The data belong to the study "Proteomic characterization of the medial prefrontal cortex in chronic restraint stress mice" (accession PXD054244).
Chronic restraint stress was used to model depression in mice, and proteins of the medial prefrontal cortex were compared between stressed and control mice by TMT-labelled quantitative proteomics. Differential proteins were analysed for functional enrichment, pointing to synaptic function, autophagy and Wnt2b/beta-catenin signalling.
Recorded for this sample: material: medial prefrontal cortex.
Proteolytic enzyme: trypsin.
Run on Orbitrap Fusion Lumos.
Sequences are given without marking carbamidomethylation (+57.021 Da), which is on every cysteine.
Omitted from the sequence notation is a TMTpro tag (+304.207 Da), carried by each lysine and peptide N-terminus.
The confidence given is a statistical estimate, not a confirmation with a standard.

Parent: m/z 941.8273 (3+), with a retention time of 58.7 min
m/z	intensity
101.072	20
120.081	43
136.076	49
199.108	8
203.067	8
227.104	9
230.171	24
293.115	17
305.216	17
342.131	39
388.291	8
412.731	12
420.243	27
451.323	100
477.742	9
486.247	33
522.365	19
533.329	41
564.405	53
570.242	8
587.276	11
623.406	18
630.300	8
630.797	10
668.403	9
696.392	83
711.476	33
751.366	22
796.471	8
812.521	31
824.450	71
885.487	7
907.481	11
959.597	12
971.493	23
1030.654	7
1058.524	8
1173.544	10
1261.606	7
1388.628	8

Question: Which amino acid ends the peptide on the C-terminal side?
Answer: Residue: lysine (K).

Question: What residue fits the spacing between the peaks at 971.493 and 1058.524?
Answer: The difference is 87.031, which corresponds to serine (S), residue mass 87.032.

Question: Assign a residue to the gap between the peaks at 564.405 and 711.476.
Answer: The match is phenylalanine (F): gap 147.071, residue mass 147.068.

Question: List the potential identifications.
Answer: DLYQM(+15.99)SDSQLYEAFTFLK, probability 0.99

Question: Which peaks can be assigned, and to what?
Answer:
101.072 → imm. Q
120.081 → imm. F
136.076 → imm. Y
203.067 → internal-SD
293.115 → internal-YE
305.216 → tag ion
420.243 → b1
451.323 → y1
533.329 → b2
564.405 → y2
668.403 → a3
696.392 → b3
711.476 → y3
812.521 → y4
824.450 → b4
959.597 → y5
971.493 → b5
1058.524 → b6
1173.544 → b7
1388.628 → b9

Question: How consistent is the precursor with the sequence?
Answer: We calculate m/z 941.8184, so the error is +9.4 ppm.